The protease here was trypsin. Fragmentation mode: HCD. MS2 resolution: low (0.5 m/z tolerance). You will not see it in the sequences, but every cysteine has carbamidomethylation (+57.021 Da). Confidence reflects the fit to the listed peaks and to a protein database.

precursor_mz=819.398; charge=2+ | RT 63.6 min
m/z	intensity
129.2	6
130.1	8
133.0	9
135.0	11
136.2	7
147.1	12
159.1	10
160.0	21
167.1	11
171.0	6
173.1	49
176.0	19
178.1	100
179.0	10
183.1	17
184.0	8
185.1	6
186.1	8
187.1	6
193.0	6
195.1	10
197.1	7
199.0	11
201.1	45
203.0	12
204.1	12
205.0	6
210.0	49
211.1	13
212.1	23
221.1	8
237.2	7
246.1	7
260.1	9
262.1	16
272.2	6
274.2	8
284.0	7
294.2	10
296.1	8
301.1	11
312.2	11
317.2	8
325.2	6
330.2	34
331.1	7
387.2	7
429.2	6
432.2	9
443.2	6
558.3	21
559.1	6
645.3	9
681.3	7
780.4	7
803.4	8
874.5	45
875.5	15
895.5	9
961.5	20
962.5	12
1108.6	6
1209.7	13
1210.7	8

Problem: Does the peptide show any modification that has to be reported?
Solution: Modifications to report: none.

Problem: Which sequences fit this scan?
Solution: SLEVTFSPTDEDIGK
Est. probability: 99%

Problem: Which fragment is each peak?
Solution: 147.1 = y1, 204.1 = y2, 317.2 = y3, 432.2 = y4, 874.5 = y8, 961.5 = y9, 1108.6 = y10, 1209.7 = y11, 201.1 = b2, 330.2 = b3, 429.2 = b4, 129.2 = y1-H2O, 130.1 = y1-NH3, 186.1 = y2-H2O, 183.1 = b2-H2O, 312.2 = b3-H2O, 173.1 = a2, 875.5 = y8 iso1, 1210.7 = y11 iso1